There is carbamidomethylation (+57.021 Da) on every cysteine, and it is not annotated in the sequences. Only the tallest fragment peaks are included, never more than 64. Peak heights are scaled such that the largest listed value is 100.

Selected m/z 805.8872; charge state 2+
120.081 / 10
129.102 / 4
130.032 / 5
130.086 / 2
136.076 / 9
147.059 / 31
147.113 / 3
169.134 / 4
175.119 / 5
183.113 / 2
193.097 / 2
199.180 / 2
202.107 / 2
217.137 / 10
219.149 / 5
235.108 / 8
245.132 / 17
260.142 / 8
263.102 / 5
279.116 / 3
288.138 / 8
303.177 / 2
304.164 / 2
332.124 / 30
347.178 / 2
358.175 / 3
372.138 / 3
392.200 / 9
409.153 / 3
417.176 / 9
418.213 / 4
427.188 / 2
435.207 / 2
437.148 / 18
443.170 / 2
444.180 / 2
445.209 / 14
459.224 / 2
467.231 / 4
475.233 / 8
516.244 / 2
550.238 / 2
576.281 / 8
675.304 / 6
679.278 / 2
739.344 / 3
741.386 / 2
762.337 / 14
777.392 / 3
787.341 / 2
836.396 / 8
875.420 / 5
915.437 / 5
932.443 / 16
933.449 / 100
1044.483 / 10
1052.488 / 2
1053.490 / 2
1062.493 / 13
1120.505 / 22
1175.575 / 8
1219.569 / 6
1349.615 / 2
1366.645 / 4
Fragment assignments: 120.081 (immonium F), 175.119 (y1), 217.137 (a2), 245.132 (b2), 288.138 (internal-VGM), 303.177 (y3), 304.164 (internal-FVG), 392.200 (b3), 435.207 (internal-MFVG), 675.304 (y7), 762.337 (y8), 875.420 (y9), 932.443 (y10), 1120.505 (y12), 1219.569 (y13), 1349.615 (y14-NH3), 1366.645 (y14)
Possible peptides: {"IMFVGMGISGGEEGAR": 0.99}
Mods: none
Mass error: +0.4 ppm
Intensity explained: 28%
From protein: 6-phosphogluconate dehydrogenase, decarboxylating (Esi_0159_0020, D7FLC9)
Species: Ectocarpus siliculosus
Neutral mass: 1609.760 Da

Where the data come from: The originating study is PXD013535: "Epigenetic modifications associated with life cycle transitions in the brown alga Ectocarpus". In terms of species, the sample is from Ectocarpus siliculosus. Experimental condition: strain: Ec32; material: histones from isolated nuclei; extract: acid-extracted histones, SDS-PAGE gel band, protease digest. Digestion was done with trypsin. Instrument and fragmentation method: Q Exactive HF-X, HCD.